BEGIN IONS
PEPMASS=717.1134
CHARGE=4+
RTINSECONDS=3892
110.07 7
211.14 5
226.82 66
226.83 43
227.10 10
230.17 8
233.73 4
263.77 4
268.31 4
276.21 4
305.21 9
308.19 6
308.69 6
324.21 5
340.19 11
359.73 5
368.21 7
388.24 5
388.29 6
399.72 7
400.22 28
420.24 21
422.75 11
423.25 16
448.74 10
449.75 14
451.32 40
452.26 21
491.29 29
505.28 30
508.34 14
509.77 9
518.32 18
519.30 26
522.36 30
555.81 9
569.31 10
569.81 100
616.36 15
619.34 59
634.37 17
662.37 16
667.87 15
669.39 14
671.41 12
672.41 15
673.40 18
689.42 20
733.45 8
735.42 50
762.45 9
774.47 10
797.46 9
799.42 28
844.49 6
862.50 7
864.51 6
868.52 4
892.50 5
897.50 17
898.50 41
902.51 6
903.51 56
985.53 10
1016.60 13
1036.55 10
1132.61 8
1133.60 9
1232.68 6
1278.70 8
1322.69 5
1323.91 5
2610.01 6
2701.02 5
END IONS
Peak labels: b6 = 903.51 | b4 = 735.42 | y5 = 898.50 | y1 = 451.32 | y2 = 522.36 | b3 = 634.37 | b3-18 = 616.36 | y3 = 669.39 | y5^2+ = 449.75 | b7 = 1016.60 | y6 = 985.53 | y4 = 797.46 | tag ion = 305.21 | y4-64 = 733.45
Top hit: [TMTpro]-LTDTPAIVSTDADEM[Oxidation]STQM[Oxidation]AK[TMTpro]
Match confidence: confident, 99%
Mods: a TMTpro tag on the N-terminus, oxidation on M15, oxidation on M19 and a TMTpro tag on K21 | Monoisotopic mass: 2864.4280 Da | Precursor mass error: -1.2 ppm | Cleavages seen: 10 of 20 | Precursor neutral mass: 2864.424 Da | Order not shown by the fragments: L1-D3, P5-A6, V8-M15

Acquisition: Protease used: trypsin. Instrument for these spectra: Orbitrap Fusion Lumos.